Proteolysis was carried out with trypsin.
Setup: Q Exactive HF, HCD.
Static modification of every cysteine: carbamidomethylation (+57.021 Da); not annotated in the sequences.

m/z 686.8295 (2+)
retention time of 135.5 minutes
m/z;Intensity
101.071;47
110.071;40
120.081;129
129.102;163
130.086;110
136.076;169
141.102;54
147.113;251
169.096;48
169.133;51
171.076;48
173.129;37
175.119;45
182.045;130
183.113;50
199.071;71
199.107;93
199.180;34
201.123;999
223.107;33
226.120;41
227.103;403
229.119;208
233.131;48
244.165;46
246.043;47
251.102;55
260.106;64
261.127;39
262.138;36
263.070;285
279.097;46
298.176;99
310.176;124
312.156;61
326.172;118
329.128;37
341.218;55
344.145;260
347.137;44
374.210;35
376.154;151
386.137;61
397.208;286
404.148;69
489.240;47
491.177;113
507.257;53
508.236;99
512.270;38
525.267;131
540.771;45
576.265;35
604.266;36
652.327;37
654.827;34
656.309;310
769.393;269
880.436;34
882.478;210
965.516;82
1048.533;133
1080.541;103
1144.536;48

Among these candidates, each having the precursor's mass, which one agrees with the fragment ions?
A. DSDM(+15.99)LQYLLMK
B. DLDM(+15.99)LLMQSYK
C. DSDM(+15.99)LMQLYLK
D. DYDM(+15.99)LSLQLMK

B
How many b and y ions match? 1 for A, 12 for B, 1 for C and 2 for D.

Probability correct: 0.99
Matched peaks: imm(Q) = 101.071; y1-H2O = 129.102; y1-NH3 = 130.086; imm(Y) = 136.076; y1 = 147.113; a2 = 201.123; internal-SY-CO = 223.107; b2 = 229.119; internal-M(+15.99)L-CO = 233.131; internal-SY = 251.102; internal-MQ = 260.106; internal-M(+15.99)L = 261.127; internal-DM(+15.99) = 263.070; y2 = 310.176; internal-MQS-H2O = 329.128; b3 = 344.145; internal-MQS = 347.137; internal-M(+15.99)LL = 374.210; internal-LDM(+15.99) = 376.154; y3 = 397.208; internal-LDM(+15.99)L = 489.240; b4 = 491.177; y4-H2O = 507.257; y4-NH3 = 508.236; y4 = 525.267; b5 = 604.266; parent-CH4SO++ = 654.827; y5 = 656.309; y6 = 769.393; y7 = 882.478; y8-CH4SO = 965.516; y9-CH4SO = 1080.541; y9 = 1144.536